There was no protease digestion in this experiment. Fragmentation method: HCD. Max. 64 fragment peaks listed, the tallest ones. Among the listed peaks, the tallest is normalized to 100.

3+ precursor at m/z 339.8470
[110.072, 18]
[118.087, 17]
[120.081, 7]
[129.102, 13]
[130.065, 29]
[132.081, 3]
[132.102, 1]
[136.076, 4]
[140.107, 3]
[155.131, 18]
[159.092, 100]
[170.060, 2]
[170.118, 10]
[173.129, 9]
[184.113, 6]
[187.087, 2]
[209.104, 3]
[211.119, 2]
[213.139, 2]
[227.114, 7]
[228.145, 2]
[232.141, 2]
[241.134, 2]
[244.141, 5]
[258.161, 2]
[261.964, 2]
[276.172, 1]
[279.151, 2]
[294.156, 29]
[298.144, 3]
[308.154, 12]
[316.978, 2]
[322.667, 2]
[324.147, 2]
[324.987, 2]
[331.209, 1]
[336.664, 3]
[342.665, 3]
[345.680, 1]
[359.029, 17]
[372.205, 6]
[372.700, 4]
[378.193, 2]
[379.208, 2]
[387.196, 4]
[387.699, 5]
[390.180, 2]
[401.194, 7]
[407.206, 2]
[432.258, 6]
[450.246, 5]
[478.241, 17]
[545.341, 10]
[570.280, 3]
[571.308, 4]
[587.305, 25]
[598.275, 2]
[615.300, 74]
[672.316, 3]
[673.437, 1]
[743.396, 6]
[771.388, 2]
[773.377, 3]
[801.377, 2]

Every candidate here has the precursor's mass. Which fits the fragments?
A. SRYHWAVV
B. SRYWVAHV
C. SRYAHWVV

C fits best. b and y ions matched in the spectrum: 6 for A, 4 for B and 9 for C.

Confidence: near certain
Identified fragments:
110.072	imm. H
118.087	y1
136.076	imm. Y
159.092	imm. W
209.104	int AH
227.114	b2-NH3
244.141	b2
308.154	b5²⁺
324.147	int HW
379.208	a3
387.699	y6²⁺
390.180	b3-NH3
401.194	b6²⁺
407.206	b3
450.246	a4
478.241	b4
587.305	a5
598.275	b5-NH3
615.300	b5
801.377	b6